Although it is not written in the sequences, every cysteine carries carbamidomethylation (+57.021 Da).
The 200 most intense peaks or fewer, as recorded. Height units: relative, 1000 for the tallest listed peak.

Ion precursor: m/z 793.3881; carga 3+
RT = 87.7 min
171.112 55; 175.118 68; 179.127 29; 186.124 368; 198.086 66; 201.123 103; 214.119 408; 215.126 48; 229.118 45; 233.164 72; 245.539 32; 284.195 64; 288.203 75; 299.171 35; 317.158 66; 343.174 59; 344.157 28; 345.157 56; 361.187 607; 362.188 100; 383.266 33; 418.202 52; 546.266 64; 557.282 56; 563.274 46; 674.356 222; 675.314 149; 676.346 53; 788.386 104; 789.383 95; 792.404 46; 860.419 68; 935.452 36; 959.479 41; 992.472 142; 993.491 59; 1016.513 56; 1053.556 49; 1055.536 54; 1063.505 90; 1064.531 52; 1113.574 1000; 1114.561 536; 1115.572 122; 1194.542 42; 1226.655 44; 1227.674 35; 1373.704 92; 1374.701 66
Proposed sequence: AVIVQGIQEDMMAGFLEQNER, probability 0.99
Chemical formula: C101H164N28O34S2 | Calculated monoisotopic mass: 2377.1406 Da | Mass error: +0.8 ppm | Bonds covered: 12 of 20 | Protein: ABC transporter, ATP-binding/permease protein (SP_2073, A0A0H2US37) | Measured neutral mass: 2377.142 Da | Order taken from the database: A1-V2, Q5-D10, L16-E17, N19-E20
Identified fragments:
* 171.112 = b(2)
* 175.118 = y(1)
* 284.195 = b(3)
* 383.266 = b(4)
* 418.202 = y(3)
* 546.266 = y(4)
* 788.386 = y(6)
* 935.452 = y(7)
* 992.472 = y(8)
* 1053.556 = b(10)
* 1063.505 = y(9)
* 1194.542 = y(10)
Likely interfering peptide: NVFIPGVADWAELR (2+, m/z 793.92): b(2) 214.119, y(2) 288.203, b(3) 361.187, y(5) 674.356, y(6) 789.383, y(7) 860.419, y(9) 1016.513

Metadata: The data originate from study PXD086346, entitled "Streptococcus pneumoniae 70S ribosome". Sample: Streptococcus pneumoniae TIGR4. Sample details: strain: TIGR4; material: purified 70S ribosome; extract: in-gel trypsin digest, three gel slices. Digestion protease: trypsin. The mass spectrometer used for acquisition was Q Exactive HF.